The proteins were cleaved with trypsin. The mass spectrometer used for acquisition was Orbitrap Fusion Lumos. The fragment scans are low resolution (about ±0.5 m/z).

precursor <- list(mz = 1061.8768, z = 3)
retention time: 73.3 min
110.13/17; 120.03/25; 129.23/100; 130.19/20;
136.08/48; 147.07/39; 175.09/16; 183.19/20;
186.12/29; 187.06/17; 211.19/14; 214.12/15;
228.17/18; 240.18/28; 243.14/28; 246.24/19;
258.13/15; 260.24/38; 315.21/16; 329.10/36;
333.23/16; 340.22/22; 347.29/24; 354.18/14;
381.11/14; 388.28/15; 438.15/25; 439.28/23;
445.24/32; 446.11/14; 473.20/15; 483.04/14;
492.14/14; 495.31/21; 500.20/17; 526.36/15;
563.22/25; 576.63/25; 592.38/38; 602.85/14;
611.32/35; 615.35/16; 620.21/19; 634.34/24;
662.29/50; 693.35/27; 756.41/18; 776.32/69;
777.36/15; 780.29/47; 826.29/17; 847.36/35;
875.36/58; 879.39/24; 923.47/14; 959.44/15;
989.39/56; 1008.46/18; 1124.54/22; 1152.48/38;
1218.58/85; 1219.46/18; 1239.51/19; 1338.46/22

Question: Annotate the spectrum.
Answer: 120.03 is Imm-F, 136.08 is Imm-Y, 147.07 is y1, 186.12 is a2, 214.12 is b2, 243.14 is y2-NH3, 260.24 is y2, 329.10 is b3, 347.29 is y6^2, 388.28 is y3, 438.15 is b8^2, 445.24 is y4, 492.14 is b4, 495.31 is b9^2, 563.22 is b5, 576.63 is b10^2, 592.38 is y5, 620.21 is b11^2, 662.29 is b6, 693.35 is y6, 776.32 is b7, 777.36 is b7 M+1, 780.29 is y7, 826.29 is b15^2, 847.36 is a8, 875.36 is b8, 879.39 is y8, 923.47 is y17^2, 989.39 is b9, 1008.46 is y9, 1124.54 is a10, 1152.48 is b10, 1218.58 is y11, 1219.46 is y11 M+1, 1239.51 is b11

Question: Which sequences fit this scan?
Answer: RGDYAVNVNYSVQNAGEKPLEVSTFGQLK [99%]

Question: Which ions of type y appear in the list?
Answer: y1, y2, y3, y4, y5, y6, y7, y8, y9, y11 and y17.

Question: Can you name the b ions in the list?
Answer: b2, b3, b4, b5, b6, b7, b8, b9, b10, b11 and b15.

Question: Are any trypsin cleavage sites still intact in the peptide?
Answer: It contains 1, located after R1.